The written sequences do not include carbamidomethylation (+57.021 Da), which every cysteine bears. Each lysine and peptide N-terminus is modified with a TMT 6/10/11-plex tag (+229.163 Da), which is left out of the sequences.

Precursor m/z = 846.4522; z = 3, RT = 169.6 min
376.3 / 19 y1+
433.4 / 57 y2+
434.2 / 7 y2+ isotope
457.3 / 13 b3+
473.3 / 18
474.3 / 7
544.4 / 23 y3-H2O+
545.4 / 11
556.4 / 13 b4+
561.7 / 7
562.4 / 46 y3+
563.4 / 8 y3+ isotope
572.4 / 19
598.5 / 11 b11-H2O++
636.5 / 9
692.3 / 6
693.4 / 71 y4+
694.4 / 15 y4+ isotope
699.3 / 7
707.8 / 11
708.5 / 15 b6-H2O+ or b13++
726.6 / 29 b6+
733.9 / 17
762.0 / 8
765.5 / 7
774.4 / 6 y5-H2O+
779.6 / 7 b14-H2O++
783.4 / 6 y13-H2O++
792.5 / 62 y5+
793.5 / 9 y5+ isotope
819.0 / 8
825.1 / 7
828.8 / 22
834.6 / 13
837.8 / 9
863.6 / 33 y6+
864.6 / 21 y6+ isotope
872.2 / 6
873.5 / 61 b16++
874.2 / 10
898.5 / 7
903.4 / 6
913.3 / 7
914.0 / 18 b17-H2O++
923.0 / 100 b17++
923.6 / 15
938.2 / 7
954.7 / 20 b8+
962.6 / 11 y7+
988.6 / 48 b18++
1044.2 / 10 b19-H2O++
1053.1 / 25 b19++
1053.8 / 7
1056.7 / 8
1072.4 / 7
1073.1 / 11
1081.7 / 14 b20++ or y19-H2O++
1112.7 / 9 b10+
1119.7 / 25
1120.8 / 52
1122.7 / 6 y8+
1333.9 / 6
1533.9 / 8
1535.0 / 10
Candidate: GAVVGIDLGTTN(+0.98)SCVAVMEGK, highly likely, 95%
Chemical formula: C102[13C]8H187N25[15N]2O36S2 | Calculated monoisotopic mass: 2536.3283 Da | Precursor error: +2.6 ppm | Share of listed intensity explained: 68% | Cleavages seen: 13 of 20 | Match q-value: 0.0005 | Protein's organism: Homo sapiens | Neutral mass: 2536.335 Da | Order not fixed by the main ion series: G1-V3, G5-I6, D7-L8, G9-T10, T11-S13

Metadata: Origin (species): Homo sapiens. Digest: trypsin. The instrument was Orbitrap Fusion Lumos, and the fragmentation method was CID. Low-resolution MS/MS; allow 0.5 m/z on fragment masses.